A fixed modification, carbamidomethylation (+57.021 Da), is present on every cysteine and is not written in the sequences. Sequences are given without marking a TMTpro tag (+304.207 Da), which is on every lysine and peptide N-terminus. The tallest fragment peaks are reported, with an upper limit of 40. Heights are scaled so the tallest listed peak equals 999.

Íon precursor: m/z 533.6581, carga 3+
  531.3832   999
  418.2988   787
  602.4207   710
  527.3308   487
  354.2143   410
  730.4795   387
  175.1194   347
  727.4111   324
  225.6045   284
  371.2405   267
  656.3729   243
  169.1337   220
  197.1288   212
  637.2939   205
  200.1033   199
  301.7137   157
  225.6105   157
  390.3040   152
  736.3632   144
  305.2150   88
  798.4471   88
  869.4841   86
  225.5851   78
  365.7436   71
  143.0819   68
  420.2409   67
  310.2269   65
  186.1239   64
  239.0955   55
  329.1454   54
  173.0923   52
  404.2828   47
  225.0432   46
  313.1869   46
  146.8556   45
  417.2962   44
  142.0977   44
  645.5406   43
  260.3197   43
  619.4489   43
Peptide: ILAQAAAEGVPVR
ID confidence: firm, 99%
Modifications: only the fixed ones; Intensity explained: 79%; Bonds covered: 10 of 12; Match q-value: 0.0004; Neutral mass: 1597.952 Da
Fragment ions:
175.1194 → y1
371.2405 → y3
186.1239 → y3^2
527.3308 → y5
656.3729 → y6
727.4111 → y7
798.4471 → y8
869.4841 → y9
418.2988 → b1
531.3832 → b2
602.4207 → b3
730.4795 → b4
354.2143 → y3-NH3
390.3040 → a1
143.0819 → internal AA
169.1337 → internal VP-CO
197.1288 → internal VP
200.1033 → internal AQ
313.1869 → internal LAQ
329.1454 → internal AAEG
305.2150 → whole tag

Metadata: Origin (species): Rattus norvegicus. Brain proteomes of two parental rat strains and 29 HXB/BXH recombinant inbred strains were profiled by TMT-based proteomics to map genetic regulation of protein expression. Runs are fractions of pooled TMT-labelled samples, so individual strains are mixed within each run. Sample details: material: whole brain. Protease used: trypsin. Instrument used: Orbitrap Fusion. Fragmentation used: HCD.